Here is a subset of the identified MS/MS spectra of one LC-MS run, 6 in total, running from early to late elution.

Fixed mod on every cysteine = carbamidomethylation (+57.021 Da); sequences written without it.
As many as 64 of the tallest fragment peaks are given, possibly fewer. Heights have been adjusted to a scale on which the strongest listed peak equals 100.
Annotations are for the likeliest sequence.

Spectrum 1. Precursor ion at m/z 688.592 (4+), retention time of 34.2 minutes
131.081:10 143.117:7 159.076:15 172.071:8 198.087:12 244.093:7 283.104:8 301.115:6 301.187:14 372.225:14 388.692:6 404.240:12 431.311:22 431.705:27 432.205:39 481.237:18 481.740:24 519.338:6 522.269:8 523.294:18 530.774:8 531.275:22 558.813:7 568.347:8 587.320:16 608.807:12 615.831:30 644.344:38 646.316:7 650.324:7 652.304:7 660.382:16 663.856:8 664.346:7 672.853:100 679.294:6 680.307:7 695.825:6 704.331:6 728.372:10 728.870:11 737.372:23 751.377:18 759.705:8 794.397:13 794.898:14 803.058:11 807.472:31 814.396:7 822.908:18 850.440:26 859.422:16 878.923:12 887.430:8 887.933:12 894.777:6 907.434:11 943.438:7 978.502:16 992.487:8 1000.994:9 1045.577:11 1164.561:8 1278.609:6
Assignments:
* 431.311 = y3+
* 660.382 = y6+
* 1045.577 = y11+
* 523.294 = y11++
* 558.813 = y12++
* 587.320 = y13++
* 615.831 = y14++
* 644.344 = y15++
* 672.853 = y16++
* 737.372 = y17++
* 794.397 = y18++
* 822.908 = y19++
* 887.430 = y20++
* 1000.994 = y22++
* 159.076 = b2+
* 652.304 = b7+
* 751.377 = b8+
* 850.440 = b9+
* 978.502 = b10+
* 1164.561 = b12+
* 1278.609 = b13+
* 704.331 = b14++
* 663.856 = y16-H2O++
* 664.346 = y16-NH3++
* 728.372 = y17-H2O++
* 728.870 = y17-NH3++
* 814.396 = y19-NH3++
* 878.923 = y20-NH3++
* 992.487 = y22-NH3++
* 198.087 = b3-H2O+
* 481.237 = b10-NH3++
* 695.825 = b14-NH3++
* 131.081 = a2+
* 172.071 = internal GN
* 244.093 = internal NE
* 283.104 = internal EGN-H2O
* 301.115 = internal EGN
* 794.898 = y18++ isotope
* 887.933 = y20++ isotope
Candidate: ASGIEGHVVQEGNEGGGGAGGTGLGGDKRK - 0.99
Chemical formula: C111H183N39O43

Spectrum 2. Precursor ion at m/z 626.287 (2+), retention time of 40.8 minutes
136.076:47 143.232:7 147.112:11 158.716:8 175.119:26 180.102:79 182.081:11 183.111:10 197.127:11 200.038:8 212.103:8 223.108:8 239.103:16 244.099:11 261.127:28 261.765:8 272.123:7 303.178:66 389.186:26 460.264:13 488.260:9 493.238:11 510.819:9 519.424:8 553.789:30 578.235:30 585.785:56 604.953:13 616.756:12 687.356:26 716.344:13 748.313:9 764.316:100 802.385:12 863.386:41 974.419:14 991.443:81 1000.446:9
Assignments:
* 175.119 = y1+
* 303.178 = y2+
* 578.235 = y4+
* 764.316 = y5+
* 863.386 = y6+
* 991.443 = y7+
* 261.127 = b2+
* 389.186 = b3+
* 974.419 = y7-NH3+
* 197.127 = b2-CH4SO+
Candidate: LM(ox)QVWCDQR - 0.99
Chemical formula: C52H82N16O16S2

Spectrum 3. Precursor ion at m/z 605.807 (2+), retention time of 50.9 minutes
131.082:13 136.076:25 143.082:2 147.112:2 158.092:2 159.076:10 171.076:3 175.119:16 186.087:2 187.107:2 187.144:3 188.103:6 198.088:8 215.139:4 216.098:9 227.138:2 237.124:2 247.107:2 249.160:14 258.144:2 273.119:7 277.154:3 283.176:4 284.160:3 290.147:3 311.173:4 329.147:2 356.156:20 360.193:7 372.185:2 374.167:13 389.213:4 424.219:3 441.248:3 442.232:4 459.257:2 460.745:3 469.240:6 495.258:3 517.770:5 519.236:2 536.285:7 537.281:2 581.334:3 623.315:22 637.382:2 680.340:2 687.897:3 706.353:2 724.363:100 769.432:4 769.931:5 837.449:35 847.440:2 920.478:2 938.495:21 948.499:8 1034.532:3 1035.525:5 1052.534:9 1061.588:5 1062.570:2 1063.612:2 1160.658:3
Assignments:
* 175.119 = y1+
* 290.147 = y2+
* 389.213 = y3+
* 536.285 = y4+
* 623.315 = y5+
* 724.363 = y6+
* 837.449 = y7+
* 938.495 = y8+
* 1052.534 = y9+
* 159.076 = b2+
* 273.119 = b3+
* 374.167 = b4+
* 158.092 = y1-NH3+
* 372.185 = y3-NH3+
* 706.353 = y6-H2O+
* 920.478 = y8-H2O+
* 460.745 = y8-H2O++
* 1034.532 = y9-H2O+
* 517.770 = y9-H2O++
* 356.156 = b4-H2O+
* 469.240 = b5-H2O+
* 131.082 = a2+
* 186.087 = internal AN
* 187.144 = internal TI-CO
* 188.103 = internal NT-CO
* 198.088 = internal NT-H2O
* 215.139 = internal TI
* 216.098 = internal NT
Candidate: SANTITSFVDR - 0.99
Chemical formula: C51H83N15O19

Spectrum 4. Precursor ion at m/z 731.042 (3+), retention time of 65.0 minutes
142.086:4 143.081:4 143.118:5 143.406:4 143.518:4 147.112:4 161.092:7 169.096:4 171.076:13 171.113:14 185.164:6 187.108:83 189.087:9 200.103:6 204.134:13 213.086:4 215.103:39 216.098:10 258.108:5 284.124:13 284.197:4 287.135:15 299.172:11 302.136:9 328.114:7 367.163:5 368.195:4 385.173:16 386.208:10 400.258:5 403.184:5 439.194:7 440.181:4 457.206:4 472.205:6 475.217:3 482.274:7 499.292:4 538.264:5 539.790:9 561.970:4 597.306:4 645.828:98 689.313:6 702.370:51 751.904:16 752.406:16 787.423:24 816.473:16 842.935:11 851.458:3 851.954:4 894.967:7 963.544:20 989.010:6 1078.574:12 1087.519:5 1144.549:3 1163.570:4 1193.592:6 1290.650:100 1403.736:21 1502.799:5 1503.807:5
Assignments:
* 147.112 = y1+
* 204.134 = y2+
* 400.258 = y4+
* 816.473 = y7+
* 963.544 = y8+
* 482.274 = y8++
* 1078.574 = y9+
* 539.790 = y9++
* 1193.592 = y10+
* 597.306 = y10++
* 1290.650 = y11+
* 645.828 = y11++
* 1403.736 = y12+
* 702.370 = y12++
* 1502.799 = y13+
* 751.904 = y13++
* 787.423 = y14++
* 851.458 = y15++
* 894.967 = y16++
* 989.010 = y18++
* 215.103 = b2+
* 302.136 = b3+
* 403.184 = b4+
* 689.313 = b7+
* 842.935 = y15-NH3++
* 284.124 = b3-H2O+
* 385.173 = b4-H2O+
* 472.205 = b5-H2O+
* 187.108 = a2+
* 143.118 = internal AV-CO
* 161.092 = internal ST-CO
* 171.076 = internal ST-H2O
* 171.113 = internal AV
* 189.087 = internal ST
* 200.103 = internal QA
* 213.086 = internal PD
* 216.098 = internal SQ
* 284.197 = internal AVL
* 287.135 = internal SQA
* 299.172 = internal QAV
* 328.114 = internal PDD
* 752.406 = y13++ isotope
* 851.954 = y15++ isotope
* 1503.807 = y13+ isotope
Candidate: DVSTSQAVLPDDFPRYPVGK - 0.99
Chemical formula: C98H151N25O32

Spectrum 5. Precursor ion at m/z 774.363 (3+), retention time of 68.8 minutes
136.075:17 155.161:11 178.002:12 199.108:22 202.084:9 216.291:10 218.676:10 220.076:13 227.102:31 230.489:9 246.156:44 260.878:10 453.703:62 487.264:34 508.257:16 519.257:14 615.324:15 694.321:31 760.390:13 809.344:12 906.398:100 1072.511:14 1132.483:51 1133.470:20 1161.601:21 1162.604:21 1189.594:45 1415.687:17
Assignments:
* 246.156 = y2+
* 508.257 = y4+
* 694.321 = y6+
* 809.344 = y7+
* 906.398 = y8+
* 453.703 = y8++
* 1132.483 = y10+
* 1189.594 = b10+
* 1415.687 = b12+
* 1072.511 = b9-H2O+
* 1161.601 = a10+
* 199.108 = internal PE-CO
* 227.102 = internal PE
* 1162.604 = a10+ isotope
Candidate: LDNEFDRLSVPEPDADFDAR - 0.90
Chemical formula: C100H149N27O37

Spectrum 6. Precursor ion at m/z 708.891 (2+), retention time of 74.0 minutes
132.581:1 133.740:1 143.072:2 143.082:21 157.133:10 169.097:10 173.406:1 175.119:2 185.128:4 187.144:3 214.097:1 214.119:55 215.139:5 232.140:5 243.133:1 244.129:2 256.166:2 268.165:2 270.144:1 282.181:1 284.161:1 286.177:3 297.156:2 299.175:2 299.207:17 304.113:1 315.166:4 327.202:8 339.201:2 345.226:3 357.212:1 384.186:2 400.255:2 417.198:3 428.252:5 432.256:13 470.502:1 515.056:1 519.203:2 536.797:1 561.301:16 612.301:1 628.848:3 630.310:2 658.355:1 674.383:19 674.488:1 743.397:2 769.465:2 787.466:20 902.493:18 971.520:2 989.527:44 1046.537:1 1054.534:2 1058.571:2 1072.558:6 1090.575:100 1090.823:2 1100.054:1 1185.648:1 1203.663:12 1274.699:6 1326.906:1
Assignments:
* 175.119 = y1+
* 232.140 = y2+
* 345.226 = y3+
* 432.256 = y4+
* 561.301 = y5+
* 674.383 = y6+
* 787.466 = y7+
* 902.493 = y8+
* 989.527 = y9+
* 1090.575 = y10+
* 1203.663 = y11+
* 1274.699 = y12+
* 143.082 = b2+
* 214.119 = b3+
* 327.202 = b4+
* 428.252 = b5+
* 630.310 = b7+
* 743.397 = b8+
* 1072.558 = b11+
* 1185.648 = b12+
* 769.465 = y7-H2O+
* 971.520 = y9-H2O+
* 628.848 = y12-H2O++
* 612.301 = b7-H2O+
* 1054.534 = b11-H2O+
* 299.207 = a4+
* 400.255 = a5+
* 157.133 = internal AI-CO
* 185.128 = internal AI
* 187.144 = internal IT-CO
* 215.139 = internal IT
* 243.133 = internal LE
* 256.166 = internal AAI
* 268.165 = internal AIT-H2O
* 286.177 = internal AIT
* 304.113 = internal TSD
* 357.212 = internal AAIT
* 417.198 = internal ITSD
Candidate: AAAITSDLLESLGR - 0.99
Chemical formula: C60H105N17O22

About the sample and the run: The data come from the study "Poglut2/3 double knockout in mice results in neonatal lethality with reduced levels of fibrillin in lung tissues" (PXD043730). Taxon: Mus musculus. Proteins were digested with trypsin. Fragmentation: HCD; instrument: Q Exactive.